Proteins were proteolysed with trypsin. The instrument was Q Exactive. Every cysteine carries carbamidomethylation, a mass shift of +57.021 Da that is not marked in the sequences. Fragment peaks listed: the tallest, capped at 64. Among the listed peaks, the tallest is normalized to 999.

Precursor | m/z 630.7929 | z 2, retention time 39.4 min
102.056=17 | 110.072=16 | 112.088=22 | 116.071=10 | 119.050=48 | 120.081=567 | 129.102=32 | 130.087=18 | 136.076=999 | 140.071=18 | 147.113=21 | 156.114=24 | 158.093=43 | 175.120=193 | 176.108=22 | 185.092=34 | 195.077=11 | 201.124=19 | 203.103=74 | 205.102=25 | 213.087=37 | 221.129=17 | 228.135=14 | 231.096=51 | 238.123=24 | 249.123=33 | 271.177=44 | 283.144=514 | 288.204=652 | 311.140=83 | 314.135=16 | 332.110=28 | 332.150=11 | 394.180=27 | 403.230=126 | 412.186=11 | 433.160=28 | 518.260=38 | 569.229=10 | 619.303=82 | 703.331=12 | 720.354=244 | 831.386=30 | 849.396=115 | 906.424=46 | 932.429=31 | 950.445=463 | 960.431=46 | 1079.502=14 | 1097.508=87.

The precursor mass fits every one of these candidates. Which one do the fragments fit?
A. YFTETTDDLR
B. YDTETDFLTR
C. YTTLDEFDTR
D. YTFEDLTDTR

A = YFTETTDDLR. Series b and y, matched ions: 11 for A, 2 for B, 2 for C and 5 for D.

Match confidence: confident
Peaks accounted for:
| m/z | ion |
|---|---|
| 102.06 | imm E |
| 112.09 | imm R-NH3 |
| 120.08 | imm F |
| 136.08 | imm Y |
| 158.09 | y1-NH3 |
| 175.12 | y1 |
| 185.09 | internal TT-H2O |
| 203.10 | internal TT |
| 221.13 | internal FT-CO |
| 249.12 | internal FT |
| 271.18 | y2-NH3 |
| 283.14 | a2 |
| 288.20 | y2 |
| 311.14 | b2 |
| 332.11 | internal TDD |
| 394.18 | b3-H2O |
| 403.23 | y3 |
| 412.19 | b3 |
| 433.16 | internal TTDD |
| 518.26 | y4 |
| 619.30 | y5 |
| 703.33 | y6-NH3 |
| 720.35 | y6 |
| 831.39 | y7-H2O |
| 849.40 | y7 |
| 932.43 | y8-H2O |
| 950.45 | y8 |
| 1079.50 | y9-H2O |
| 1097.51 | y9 |